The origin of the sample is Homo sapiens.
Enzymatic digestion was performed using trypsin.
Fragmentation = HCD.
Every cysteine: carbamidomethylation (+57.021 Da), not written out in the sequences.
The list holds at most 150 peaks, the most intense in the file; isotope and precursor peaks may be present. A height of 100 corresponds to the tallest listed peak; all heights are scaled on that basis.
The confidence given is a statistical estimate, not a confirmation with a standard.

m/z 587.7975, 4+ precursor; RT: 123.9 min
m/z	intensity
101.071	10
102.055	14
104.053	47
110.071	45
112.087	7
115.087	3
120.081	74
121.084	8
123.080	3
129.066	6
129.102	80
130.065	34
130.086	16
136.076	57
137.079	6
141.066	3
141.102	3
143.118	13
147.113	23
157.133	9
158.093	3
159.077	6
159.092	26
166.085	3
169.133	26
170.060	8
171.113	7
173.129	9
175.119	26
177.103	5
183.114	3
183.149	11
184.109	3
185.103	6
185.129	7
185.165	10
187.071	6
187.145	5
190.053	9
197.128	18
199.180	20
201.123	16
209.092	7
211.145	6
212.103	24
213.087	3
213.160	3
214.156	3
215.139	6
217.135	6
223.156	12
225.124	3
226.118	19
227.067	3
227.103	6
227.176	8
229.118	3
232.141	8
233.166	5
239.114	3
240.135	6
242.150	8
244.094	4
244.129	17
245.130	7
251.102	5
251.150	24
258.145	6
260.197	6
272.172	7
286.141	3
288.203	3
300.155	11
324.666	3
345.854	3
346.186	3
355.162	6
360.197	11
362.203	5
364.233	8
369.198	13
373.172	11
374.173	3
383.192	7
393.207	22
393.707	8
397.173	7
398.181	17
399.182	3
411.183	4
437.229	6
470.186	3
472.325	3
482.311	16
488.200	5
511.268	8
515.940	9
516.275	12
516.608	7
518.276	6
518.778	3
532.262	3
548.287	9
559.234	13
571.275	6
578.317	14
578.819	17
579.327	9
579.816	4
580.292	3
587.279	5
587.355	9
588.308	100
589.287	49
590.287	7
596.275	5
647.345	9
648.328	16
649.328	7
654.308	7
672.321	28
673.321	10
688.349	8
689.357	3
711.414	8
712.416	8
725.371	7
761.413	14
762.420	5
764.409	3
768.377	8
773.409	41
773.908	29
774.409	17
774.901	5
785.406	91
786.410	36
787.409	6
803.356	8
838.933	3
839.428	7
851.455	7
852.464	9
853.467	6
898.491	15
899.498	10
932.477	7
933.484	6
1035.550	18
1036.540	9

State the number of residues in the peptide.
20 residues.

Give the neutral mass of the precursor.
Take the m/z, subtract 1.00728, multiply what remains by 4, and you get 2347.161 Da.

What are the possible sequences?
DKEN(deam)ALMPNWLHLPVGYHGR
Confidence: 0.99
Not ruled out: none in contention

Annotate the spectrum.
* 102.06 = imm E
* 104.05 = imm M
* 110.07 = imm H
* 112.09 = imm R-NH3
* 136.08 = imm Y
* 137.08 = imm Y iso1
* 158.09 = y1-NH3
* 159.09 = imm W
* 175.12 = y1
* 185.10 = y3^2+
* 226.12 = b2-H2O
* 227.10 = b2-NH3
* 232.14 = y2
* 244.13 = b2
* 245.13 = b2 iso1
* 300.16 = internal N(deam)AL
* 345.85 = y9^3+
* 346.19 = y9^3+ iso1
* 355.16 = b3-H2O
* 364.23 = internal LHL
* 369.20 = y3
* 373.17 = b3
* 374.17 = b3 iso1
* 393.21 = y7^2+
* 393.71 = y7^2+ iso1
* 398.18 = internal PNW
* 399.18 = internal PNW iso1
* 437.23 = internal WLH
* 470.19 = b4-H2O
* 488.20 = b4
* 511.27 = internal PNWL
* 515.94 = y13^3+
* 516.28 = y13^3+ iso1
* 516.61 = y13^3+ iso2
* 518.28 = y9^2+
* 518.78 = y9^2+ iso1
* 532.26 = y4
* 559.23 = b5
* 648.33 = internal PNWLH
* 649.33 = internal PNWLH iso1
* 654.31 = b6-H2O
* 672.32 = b6
* 673.32 = b6 iso1
* 688.35 = y6
* 689.36 = y6 iso1
* 761.41 = internal PNWLHL
* 762.42 = internal PNWLHL iso1
* 768.38 = y7-NH3
* 773.41 = y13^2+
* 773.91 = y13^2+ iso1
* 774.41 = y13^2+ iso2
* 785.41 = y7
* 786.41 = y7 iso1
* 787.41 = y7 iso2
* 803.36 = b7
* 838.93 = y14^2+
* 898.49 = y8
* 899.50 = y8 iso1
* 1035.55 = y9